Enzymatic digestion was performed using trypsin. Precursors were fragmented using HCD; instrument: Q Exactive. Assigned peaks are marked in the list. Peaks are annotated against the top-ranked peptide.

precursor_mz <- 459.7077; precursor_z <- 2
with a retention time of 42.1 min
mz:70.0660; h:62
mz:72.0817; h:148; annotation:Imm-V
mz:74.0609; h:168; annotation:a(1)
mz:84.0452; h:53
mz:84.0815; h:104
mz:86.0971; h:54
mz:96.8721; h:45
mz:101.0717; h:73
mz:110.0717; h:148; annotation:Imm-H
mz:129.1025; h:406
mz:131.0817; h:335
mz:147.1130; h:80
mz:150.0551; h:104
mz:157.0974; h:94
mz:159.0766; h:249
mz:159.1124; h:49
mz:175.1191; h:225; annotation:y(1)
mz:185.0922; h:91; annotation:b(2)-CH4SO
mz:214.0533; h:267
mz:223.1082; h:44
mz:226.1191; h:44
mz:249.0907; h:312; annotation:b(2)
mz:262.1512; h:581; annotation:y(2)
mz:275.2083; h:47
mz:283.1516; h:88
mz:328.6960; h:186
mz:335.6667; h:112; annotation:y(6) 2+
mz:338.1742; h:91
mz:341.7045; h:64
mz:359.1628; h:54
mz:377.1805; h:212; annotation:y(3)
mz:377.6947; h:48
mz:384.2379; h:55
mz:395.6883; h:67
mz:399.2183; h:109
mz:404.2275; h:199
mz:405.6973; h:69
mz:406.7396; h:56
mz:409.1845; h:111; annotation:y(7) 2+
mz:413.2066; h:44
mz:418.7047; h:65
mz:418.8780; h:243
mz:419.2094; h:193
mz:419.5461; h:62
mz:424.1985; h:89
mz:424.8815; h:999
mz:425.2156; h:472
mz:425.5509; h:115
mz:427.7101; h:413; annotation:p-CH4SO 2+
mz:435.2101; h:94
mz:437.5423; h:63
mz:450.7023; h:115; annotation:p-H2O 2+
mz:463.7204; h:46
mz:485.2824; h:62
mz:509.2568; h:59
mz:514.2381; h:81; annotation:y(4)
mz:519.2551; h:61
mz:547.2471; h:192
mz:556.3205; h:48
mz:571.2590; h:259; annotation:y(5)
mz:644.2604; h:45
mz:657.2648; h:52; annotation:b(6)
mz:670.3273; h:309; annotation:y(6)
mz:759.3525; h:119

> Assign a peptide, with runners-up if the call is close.
TM[Oxidation]VGHN[Deamidated]SR
Certainty: 0.99